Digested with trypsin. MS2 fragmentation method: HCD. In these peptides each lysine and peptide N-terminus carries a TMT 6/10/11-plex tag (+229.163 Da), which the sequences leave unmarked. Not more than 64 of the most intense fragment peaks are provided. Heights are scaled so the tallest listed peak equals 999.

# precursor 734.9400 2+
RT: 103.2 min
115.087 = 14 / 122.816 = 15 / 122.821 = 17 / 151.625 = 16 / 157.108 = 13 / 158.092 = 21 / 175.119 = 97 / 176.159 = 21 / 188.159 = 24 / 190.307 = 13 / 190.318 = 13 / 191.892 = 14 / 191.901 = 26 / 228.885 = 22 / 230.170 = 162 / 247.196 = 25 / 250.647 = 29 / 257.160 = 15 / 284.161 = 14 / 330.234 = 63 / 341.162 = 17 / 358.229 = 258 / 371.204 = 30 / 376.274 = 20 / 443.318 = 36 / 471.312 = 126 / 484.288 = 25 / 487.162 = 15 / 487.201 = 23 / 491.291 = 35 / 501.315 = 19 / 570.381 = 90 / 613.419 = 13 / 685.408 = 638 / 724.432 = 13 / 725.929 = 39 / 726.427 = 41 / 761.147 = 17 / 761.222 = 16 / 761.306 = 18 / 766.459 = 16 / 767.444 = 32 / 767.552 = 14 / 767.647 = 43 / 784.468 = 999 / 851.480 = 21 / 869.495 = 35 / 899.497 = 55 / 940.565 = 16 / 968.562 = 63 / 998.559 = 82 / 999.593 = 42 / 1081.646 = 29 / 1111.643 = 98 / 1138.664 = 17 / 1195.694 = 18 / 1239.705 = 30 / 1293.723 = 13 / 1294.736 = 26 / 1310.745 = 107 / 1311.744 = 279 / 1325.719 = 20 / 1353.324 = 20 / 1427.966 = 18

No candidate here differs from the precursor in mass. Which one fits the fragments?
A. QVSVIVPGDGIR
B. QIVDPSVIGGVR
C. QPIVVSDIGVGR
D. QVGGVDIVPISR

Candidate B, QIVDPSVIGGVR.

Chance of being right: 99%
Fragment ions:
- 157.11: y1-H2O
- 158.09: y1-NH3
- 175.12: y1
- 230.17: intact tag
- 257.16: y2-NH3
- 284.16: internal PSV
- 330.23: a1
- 358.23: b1
- 371.20: y4-NH3
- 443.32: a2
- 471.31: b2
- 484.29: y5-NH3
- 501.32: y5
- 570.38: b3
- 685.41: b4
- 725.93: precursor-H2O++
- 726.43: precursor-NH3++
- 766.46: y8-H2O
- 767.44: y8-NH3
- 784.47: y8
- 851.48: b6-H2O
- 869.50: b6
- 899.50: y9
- 940.57: a7
- 968.56: b7
- 998.56: y10
- 1081.65: b8
- 1111.64: y11
- 1138.66: b9
- 1195.69: b10